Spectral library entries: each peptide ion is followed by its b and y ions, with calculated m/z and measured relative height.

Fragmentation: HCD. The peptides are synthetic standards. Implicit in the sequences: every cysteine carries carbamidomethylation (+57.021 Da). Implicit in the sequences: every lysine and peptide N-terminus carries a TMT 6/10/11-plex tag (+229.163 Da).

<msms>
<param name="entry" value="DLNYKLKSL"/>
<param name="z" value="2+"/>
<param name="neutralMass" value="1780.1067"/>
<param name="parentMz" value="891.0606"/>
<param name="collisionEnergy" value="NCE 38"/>
<mass_to_charge>345.197 458.281 523.871 546.826 572.324 576.392 603.368 605.402 662.424 689.476 718.966 735.387 781.997 825.513 1046.734 1092.645 1205.729 1209.797 1323.840 1436.924</mass_to_charge>
<rel>60 21 5 12 31 36 9 10 16 31 100 17 52 21 17 36 21 12 18 17</rel>
<annotation>"b1" "b2" "y5^2" "b5^2" "b3" "y3" "b6^2" "y6^2" "y7^2" "y4" "y8^2" "b4" "b7^2" "b8^2" "y5" "b5" "b6" "y6" "y7" "y8"</annotation>
</msms>

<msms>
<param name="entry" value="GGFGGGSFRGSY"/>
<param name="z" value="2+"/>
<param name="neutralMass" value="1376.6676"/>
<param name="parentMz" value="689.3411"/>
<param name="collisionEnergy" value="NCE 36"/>
<mass_to_charge>182.081 269.113 287.192 344.213 482.236 491.282 526.777 548.303 555.288 598.804 605.324 629.304 662.346 716.336 749.378 773.358 830.379 887.401 896.446 1034.469 1091.490</mass_to_charge>
<rel>28 14 17 19 8 24 40 20 9 16 23 8 59 4 100 8 12 34 35 14 24</rel>
<annotation>"y1" "y2" "b1" "b2" "y4" "b3" "b9^2" "b4" "b10^2" "b11^2" "b5" "y5" "b6" "y6" "b7" "y7" "y8" "y9" "b8" "y10" "y11"</annotation>
</msms>

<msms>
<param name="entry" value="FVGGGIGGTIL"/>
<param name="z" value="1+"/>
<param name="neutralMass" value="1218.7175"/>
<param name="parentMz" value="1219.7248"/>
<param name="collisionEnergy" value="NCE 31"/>
<mass_to_charge>377.239 476.307 533.328 590.350 647.371 760.456 817.477 874.498 975.546 1088.630</mass_to_charge>
<rel>79 88 44 41 88 88 47 48 100 68</rel>
<annotation>"b1" "b2" "b3" "b4" "b5" "b6" "b7" "b8" "b9" "b10"</annotation>
</msms>

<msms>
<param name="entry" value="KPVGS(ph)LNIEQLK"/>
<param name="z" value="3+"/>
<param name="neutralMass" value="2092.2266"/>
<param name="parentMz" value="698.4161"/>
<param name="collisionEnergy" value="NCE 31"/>
<mass_to_charge>294.218 376.276 392.278 420.789 489.360 587.428 617.418 617.852 674.394 738.915 746.461 802.944 859.545 973.588 1086.672</mass_to_charge>
<rel>20 100 18 11 44 34 45 14 7 4 52 3 12 9 6</rel>
<annotation>"b1^2" "y1" "b3^2" "b4^2" "y2" "b1" "y3" "b7^2" "b8^2" "b9^2" "y4" "b10^2" "y5" "y6" "y7"</annotation>
</msms>

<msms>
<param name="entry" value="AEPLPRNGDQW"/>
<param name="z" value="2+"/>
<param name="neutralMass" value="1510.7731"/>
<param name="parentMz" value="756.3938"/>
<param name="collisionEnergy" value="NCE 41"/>
<mass_to_charge>205.097 301.207 333.156 430.250 447.274 504.295 527.303 532.806 590.320 619.247 640.387 654.349 737.440 775.348 872.401 985.485 1082.538 1179.632 1211.580</mass_to_charge>
<rel>6 63 3 100 12 2 50 2 55 2 82 4 2 2 19 3 54 2 5</rel>
<annotation>"y1" "b1" "y2" "b2" "b6^2" "b7^2" "b3" "b8^2" "b9^2" "y5" "b4" "b10^2" "b5" "y6" "y7" "y8" "y9" "b9" "y10"</annotation>
</msms>

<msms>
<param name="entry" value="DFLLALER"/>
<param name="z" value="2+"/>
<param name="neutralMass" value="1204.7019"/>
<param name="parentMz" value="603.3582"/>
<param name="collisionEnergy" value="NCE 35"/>
<mass_to_charge>175.119 304.162 345.197 417.246 488.283 492.266 601.367 605.350 714.451 718.434 789.471 861.519 902.555 1031.597</mass_to_charge>
<rel>44 2 100 1 2 5 2 9 3 10 15 42 5 6</rel>
<annotation>"y1" "y2" "b1" "y3" "y4" "b2" "y5" "b3" "y6" "b4" "b5" "y7" "b6" "b7"</annotation>
</msms>